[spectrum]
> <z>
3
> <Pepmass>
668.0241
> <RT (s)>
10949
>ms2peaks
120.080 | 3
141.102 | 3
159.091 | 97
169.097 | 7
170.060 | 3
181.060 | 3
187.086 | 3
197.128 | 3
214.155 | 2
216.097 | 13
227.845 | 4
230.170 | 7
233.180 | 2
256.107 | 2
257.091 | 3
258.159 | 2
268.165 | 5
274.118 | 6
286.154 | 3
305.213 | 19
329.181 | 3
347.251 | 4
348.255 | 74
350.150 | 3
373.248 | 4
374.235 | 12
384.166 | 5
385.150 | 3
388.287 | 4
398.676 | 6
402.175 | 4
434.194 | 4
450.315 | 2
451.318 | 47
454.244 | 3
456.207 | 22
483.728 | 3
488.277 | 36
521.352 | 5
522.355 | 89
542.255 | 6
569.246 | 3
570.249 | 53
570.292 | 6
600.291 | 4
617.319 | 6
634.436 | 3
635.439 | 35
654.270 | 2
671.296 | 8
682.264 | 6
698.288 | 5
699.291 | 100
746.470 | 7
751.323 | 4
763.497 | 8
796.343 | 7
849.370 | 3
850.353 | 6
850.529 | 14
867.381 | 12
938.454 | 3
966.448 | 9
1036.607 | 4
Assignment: [+304.2071]-C[+47.9847]NEPAVWSQLAK[+304.2071] - 90%
PTMs: a TMTpro tag on the N-terminus, trioxidation on C1 and a TMTpro tag on K12
Calculated mass: 2001.0487 Da
Mass error: +0.9 ppm
Intensity explained: 73%
Cleavages seen: 11 of 11
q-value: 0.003
Protein match: Clathrin heavy chain 1 (CLTC, Q00610)
Location: 1102-1113
Stretches of unproven order: none
Ions assigned: {"141.102": "internal-PA-28", "159.091": "immonium W", "169.097": "internal-PA", "216.097": "internal-SQ", "256.107": "internal-WS-18", "258.159": "internal-VW-28", "268.165": "internal-PAV", "274.118": "internal-WS", "286.154": "internal-VW", "305.213": "tag ion", "329.181": "internal-SQL", "384.166": "internal-WSQ-18", "402.175": "internal-WSQ", "451.318": "y1", "454.244": "internal-PAVW", "456.207": "b1", "522.355": "y2", "542.255": "a2", "570.249": "b2", "635.439": "y3", "671.296": "a3", "682.264": "b3-17", "699.291": "b3", "746.470": "y4-17", "763.497": "y4", "796.343": "b4", "849.370": "b5-18", "850.353": "b5-17", "850.529": "y5", "867.381": "b5", "938.454": "a6", "966.448": "b6", "1036.607": "y6"}

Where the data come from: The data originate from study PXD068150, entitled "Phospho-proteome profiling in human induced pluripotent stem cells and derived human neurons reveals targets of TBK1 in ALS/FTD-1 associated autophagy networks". Organism: Homo sapiens. Sample conditions: method: TMTpro 18-plex, Orbitrap HCD MS2. Peptides were generated by digestion with trypsin. Ion dissociation was performed by HCD.